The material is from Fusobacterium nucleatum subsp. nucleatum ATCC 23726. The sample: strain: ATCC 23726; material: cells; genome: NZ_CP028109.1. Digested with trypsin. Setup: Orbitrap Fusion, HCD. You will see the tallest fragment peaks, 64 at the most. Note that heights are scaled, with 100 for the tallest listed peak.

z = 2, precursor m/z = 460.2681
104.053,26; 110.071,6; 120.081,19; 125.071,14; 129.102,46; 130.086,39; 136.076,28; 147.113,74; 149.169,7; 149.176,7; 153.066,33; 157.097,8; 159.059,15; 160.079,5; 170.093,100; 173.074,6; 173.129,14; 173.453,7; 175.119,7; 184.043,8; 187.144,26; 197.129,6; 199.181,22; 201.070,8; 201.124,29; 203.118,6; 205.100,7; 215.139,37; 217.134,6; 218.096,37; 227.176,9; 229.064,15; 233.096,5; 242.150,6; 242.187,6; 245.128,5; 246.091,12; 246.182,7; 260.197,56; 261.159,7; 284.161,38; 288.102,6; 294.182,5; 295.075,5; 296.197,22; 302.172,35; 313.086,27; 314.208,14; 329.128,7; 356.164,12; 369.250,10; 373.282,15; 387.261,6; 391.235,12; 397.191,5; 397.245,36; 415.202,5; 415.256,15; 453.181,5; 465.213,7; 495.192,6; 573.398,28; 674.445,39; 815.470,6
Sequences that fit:
  NMTISLIK (prob. 0.99)
Chemical formula: C40H74N10O12S | Monoisotopic mass: 918.5208 Da | Intensity explained: 46% | Bond coverage: 5 of 7 | Organism: Fusobacterium nucleatum | Residues the ladder does not order: N1-M2, I4-S5
Marked peaks:
mz,ion
147.113,y1
260.197,y2
129.102,y1-H2O
130.086,y1-NH3
674.445,y6
284.161,int(TIS-H2O)
218.096,a2
302.172,int(TIS)
573.398,y5
104.053,M immonium
296.197,int(ISL-H2O)
229.064,b2-NH3
415.256,int(TISL)
373.282,y3
314.208,int(ISL)
246.091,b2
329.128,b3-H2O
242.187,y2-H2O